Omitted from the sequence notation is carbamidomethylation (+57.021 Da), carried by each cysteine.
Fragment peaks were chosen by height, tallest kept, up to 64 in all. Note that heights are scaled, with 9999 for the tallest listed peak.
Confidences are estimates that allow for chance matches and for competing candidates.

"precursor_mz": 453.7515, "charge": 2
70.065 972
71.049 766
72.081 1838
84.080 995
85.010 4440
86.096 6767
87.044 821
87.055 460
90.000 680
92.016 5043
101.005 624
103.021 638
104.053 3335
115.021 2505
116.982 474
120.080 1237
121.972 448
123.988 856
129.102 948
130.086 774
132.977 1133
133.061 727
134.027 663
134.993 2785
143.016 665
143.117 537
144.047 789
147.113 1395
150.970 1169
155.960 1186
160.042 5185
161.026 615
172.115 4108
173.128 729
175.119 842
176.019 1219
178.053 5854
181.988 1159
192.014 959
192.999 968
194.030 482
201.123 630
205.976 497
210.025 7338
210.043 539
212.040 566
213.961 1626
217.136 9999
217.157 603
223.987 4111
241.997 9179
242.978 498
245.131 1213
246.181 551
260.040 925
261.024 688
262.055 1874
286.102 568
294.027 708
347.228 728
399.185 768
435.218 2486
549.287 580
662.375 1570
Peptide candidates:
  MILSDTVK 0.75
Observed mass: 905.488 Da
What each peak is: 72.081 = imm(V) | 84.080 = imm(K-NH3) | 86.096 = imm(L/I) | 104.053 = imm(M) | 129.102 = y1-H2O+ | 130.086 = y1-NH3+ | 147.113 = y1+ | 217.136 = a2+ | 245.131 = b2+ | 246.181 = y2+ | 347.228 = y3+ | 549.287 = y5+ | 662.375 = y6+

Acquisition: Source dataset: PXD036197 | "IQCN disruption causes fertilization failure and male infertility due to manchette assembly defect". The sample was taken from Mus musculus. Sample conditions: strain: C57BL/6J; material: testis; time: 8 weeks of age; extract: calmodulin immunoprecipitation eluate. The proteins were cleaved with trypsin. The spectra were recorded on Q Exactive HF. Multiply charged fragments may be listed at their singly charged m/z, since the data were charge-deconvoluted.